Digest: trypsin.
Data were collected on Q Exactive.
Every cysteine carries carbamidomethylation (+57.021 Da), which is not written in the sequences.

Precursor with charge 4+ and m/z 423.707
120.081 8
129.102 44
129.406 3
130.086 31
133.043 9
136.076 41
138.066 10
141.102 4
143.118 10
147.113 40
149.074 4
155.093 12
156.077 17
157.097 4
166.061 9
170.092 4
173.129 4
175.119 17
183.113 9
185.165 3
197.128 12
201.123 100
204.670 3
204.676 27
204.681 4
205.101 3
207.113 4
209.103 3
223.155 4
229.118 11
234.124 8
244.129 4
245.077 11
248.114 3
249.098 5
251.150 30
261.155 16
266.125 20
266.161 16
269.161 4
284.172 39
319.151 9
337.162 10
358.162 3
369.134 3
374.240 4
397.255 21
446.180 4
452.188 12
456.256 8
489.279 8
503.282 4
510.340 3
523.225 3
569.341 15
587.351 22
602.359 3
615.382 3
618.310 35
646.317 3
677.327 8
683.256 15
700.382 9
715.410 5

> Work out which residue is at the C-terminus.
That is lysine (K).

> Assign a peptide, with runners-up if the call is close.
HQADACHAYQILHK
Match confidence: very high, 99%

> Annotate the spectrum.
147.113 = y1; 284.172 = y2; 397.255 = y3; 510.340 = y4; 266.125 = b2; 337.162 = b3; 452.188 = b4; 523.225 = b5; 683.256 = b6; 446.180 = b8^2+; 129.102 = y1-H2O; 130.086 = y1-NH3; 266.161 = y2-H2O; 248.114 = b2-H2O; 249.098 = b2-NH3; 319.151 = b3-H2O; 369.134 = int. ACH; 133.043 = imm(C(cam)); 136.076 = imm(Y)

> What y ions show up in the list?
y1, y2, y3 and y4.